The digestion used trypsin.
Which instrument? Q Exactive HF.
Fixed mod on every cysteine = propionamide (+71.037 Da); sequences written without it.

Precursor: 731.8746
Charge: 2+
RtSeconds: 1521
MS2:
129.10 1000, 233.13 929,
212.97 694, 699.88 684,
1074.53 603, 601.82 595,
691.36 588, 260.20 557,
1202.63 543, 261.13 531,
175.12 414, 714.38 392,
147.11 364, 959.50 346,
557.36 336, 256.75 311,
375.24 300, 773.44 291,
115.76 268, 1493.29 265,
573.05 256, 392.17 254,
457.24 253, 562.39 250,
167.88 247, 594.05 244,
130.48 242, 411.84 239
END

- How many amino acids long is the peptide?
  It contains 13 residues.

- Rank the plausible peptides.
  M(ox)LKDGEESPTVLK [confident, 99%]

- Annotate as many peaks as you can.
  147.11 -> y1; 260.20 -> y2; 557.36 -> y5; 773.44 -> y7; 959.50 -> y9; 1074.53 -> y10; 1202.63 -> y11; 601.82 -> y11++; 261.13 -> b2; 129.10 -> y1-H2O; 233.13 -> a2; 699.88 -> p-CH4SO++